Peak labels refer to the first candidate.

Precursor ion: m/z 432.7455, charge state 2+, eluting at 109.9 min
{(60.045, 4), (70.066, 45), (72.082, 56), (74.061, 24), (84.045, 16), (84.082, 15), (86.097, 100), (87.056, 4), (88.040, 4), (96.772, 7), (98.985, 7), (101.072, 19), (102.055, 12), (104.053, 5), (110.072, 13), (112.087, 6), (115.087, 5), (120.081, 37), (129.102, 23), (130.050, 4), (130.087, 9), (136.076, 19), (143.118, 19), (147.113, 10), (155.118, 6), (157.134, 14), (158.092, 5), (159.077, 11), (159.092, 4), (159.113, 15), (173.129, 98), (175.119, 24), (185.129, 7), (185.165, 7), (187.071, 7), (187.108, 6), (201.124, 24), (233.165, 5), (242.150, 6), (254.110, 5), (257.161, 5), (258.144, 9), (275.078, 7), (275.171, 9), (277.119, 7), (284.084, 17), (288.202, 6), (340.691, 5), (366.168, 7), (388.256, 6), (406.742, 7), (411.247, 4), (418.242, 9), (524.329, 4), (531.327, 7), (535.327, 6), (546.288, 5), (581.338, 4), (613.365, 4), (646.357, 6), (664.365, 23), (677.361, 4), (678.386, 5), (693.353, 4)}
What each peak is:
ion	m/z
y1 +K	147.113
y2 +Q	275.171
y3 +L	388.256
y4 +F	535.327
y5 +E	664.365
b2 +TV	201.124
y1-H2O	129.102
y1-NH3	130.087
y2-H2O	257.161
y2-NH3	258.144
y5-H2O	646.357
a1	74.061
a2	173.129
internal LQ	242.150
internal EF	277.119
imm. V	72.082
imm. E-H2O	84.045
imm. K-NH3	84.082
imm. L/I	86.097
imm. Q	101.072
imm. E	102.055
imm. F	120.081
Peptide: TVEFLQK
P(correct): 0.85
Other candidates: something else (0.15)
Modified residues: none
Chemical formula: C40H65N9O12
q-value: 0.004
Cleavage: one end was not made by the enzyme
Residues the ladder does not order: T1-V2

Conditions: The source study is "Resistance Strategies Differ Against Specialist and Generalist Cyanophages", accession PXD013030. The sample: organism: Synechococcus; treatment: cyanophage infection. The protease here was trypsin. Mass spectrometer Q Exactive, fragmentation HCD.